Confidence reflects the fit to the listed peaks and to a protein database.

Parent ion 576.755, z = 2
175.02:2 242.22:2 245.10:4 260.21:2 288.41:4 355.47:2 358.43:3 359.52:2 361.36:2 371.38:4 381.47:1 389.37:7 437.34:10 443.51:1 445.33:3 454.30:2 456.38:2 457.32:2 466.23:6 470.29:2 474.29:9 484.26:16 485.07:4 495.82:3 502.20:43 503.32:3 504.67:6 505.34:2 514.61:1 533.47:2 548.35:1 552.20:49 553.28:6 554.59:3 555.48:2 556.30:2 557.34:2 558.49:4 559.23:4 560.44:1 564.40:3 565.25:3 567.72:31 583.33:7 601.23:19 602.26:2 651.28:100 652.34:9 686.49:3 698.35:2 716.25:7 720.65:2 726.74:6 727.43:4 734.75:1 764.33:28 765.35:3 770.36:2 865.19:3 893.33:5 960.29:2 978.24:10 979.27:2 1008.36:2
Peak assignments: 175.02 [y1], 437.34 [y3], 552.20 [y4], 651.28 [y5], 764.33 [y6], 893.33 [y7], 1008.36 [y8], 504.67 [y8++], 502.20 [b5], 601.23 [b6], 716.25 [b7], 865.19 [b8], 978.24 [b9], 484.26 [b5-H2O], 583.33 [b6-H2O], 960.29 [b9-H2O], 567.72 [prec-H2O++], 485.07 [b5-H2O isotope], 503.32 [b5 isotope], 553.28 [y4 isotope], 602.26 [b6 isotope], 652.34 [y5 isotope], 765.35 [y6 isotope], 979.27 [b9 isotope]
Putative IDs:
#1 GSDEIVDC[+45.9877]IR | 99%
Mods: methylthio (MMTS) blocking on C8
Monoisotopic mass: 1151.4951 Da
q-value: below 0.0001
Protein: Thioredoxin-like protein (tlp, A0A2H4GDD2)
Neutral mass: 1151.495 Da

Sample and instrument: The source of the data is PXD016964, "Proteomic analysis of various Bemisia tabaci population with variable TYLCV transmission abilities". Sample species: Bemisia tabaci. Whole-body proteomes of nine laboratory-reared whitefly populations from two cryptic species (MEAM1 and MED) differing in their ability to transmit Tomato yellow leaf curl virus were compared. The aim was to find insect and bacterial symbiont proteins associated with efficient virus transmission, with three biological and three technical replicates per population. The sample: material: whole adult insects; medium: cotton seedlings. Protein digestion was performed with trypsin. MS instrument: LTQ Orbitrap Velos. Fragment m/z values are accurate only to about 0.5.